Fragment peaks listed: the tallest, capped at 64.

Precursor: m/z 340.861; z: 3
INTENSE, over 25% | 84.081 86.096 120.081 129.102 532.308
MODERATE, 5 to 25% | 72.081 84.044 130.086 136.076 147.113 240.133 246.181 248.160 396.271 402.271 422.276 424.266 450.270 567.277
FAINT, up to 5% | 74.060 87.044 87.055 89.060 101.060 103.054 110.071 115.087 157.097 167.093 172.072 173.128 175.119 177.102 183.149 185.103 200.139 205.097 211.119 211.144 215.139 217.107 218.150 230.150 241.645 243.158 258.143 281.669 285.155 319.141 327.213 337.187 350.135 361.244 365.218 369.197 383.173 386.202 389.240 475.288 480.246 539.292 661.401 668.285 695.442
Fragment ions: 86.096: Imm-L/I, 396.271: a4, 424.266: b4, 327.213: b3, 539.292: b5, 175.119: y1, 241.645: y3^2, 185.103: y2^2, 369.197: y2, 110.071: Imm-H
Likeliest peptide: RIGPDLH[Carbamidomethyl]R
Confidence: 0.40
Alternative assignments: another sequence or form 0.60
Observed mass: 1019.561 Da

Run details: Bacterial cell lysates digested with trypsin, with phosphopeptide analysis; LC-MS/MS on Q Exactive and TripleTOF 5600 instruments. Protease for the digest: trypsin.